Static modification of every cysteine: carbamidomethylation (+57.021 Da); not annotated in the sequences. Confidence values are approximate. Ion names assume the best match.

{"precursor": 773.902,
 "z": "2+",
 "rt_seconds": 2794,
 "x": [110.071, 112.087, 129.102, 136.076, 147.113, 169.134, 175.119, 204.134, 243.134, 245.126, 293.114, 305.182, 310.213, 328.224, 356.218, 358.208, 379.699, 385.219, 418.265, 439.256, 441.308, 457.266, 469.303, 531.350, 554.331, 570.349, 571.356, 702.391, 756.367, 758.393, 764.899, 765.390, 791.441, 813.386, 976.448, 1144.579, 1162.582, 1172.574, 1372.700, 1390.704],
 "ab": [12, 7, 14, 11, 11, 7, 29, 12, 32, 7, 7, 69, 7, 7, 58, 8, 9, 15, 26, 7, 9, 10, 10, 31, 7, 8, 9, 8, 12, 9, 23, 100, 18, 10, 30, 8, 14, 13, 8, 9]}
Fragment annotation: y1 +R 175.119 | y5 571.356 | y7 +GY 791.441 | y10 +NQE 1162.582 | y12 +VE 1390.704 | b3 +RVE 385.219 | b6 +NQE 756.367 | b7 +G 813.386 | b8 +Y 976.448 | b10 +PV 1172.574 | b12 +LS 1372.700 | y2-NH3 245.126 | y3-NH3 358.208 | y5-NH3 554.331 | y10-H2O 1144.579 | parent-H2O^2 764.899 | parent-NH3^2 765.390 | int PVL 310.213 | immonium R-NH3 112.087 | immonium Y 136.076
Putative peptide: RVENQEGYPVLSR (secure)
Modifications: none
Formula: C66H107N21O22
Matched intensity: 49%
Protein's organism: Dehalobacter restrictus
Observed mass: 1545.789 Da
Peptide ends: one end was not made by the enzyme

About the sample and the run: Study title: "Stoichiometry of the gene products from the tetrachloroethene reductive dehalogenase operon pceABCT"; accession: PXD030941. Species sampled: Dehalobacter restrictus. Cell-free extracts and soluble and membrane fractions from cultures grown on H2 with tetrachloroethene were analysed by discovery shotgun proteomics. These runs guided peptide selection for a targeted, heavy-peptide quantification. Proteins were proteolysed with trypsin. Fragmentation was carried out by HCD, with Orbitrap Exploris 480 as the instrument.